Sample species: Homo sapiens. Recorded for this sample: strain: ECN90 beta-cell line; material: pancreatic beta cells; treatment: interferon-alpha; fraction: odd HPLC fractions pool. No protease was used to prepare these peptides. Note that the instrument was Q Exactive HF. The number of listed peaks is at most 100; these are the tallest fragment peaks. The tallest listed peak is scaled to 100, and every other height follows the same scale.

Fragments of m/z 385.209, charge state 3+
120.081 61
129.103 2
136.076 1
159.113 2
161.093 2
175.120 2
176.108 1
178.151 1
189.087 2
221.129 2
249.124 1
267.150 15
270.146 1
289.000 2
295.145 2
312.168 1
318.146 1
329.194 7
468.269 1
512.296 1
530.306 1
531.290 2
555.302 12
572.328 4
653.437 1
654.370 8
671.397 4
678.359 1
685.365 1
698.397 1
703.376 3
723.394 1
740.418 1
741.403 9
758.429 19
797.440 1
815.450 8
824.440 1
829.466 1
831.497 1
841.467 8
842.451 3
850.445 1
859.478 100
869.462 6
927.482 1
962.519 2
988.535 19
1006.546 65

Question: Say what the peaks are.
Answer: 175.120 [y1], 329.194 [y3], 572.328 [y5], 671.397 [y6], 758.429 [y7], 859.478 [y8], 1006.546 [y9], 295.145 [b2], 312.168 [y3-17], 468.269 [y4-17], 555.302 [y5-17], 654.370 [y6-17], 740.418 [y7-18], 741.403 [y7-17], 841.467 [y8-18], 842.451 [y8-17], 988.535 [y9-18], 267.150 [a2], 161.093 [int. TS-28], 189.087 [int. TS], 221.129 [int. FT-28], 249.124 [int. FT], 120.081 [immonium F]

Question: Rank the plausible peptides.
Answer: FFTSVSRPGR, probability 99%

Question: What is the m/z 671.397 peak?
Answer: What appears at m/z 671.397 is y6, namely the last 6 residues (VSRPGR), charge 1+.

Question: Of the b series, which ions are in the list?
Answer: b2.

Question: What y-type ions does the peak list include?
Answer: y1, y3, y5, y6, y7, y8 and y9.

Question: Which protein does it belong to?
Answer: HLA class I histocompatibility antigen, A alpha chain (HLA-A, P04439), residues 32 to 41.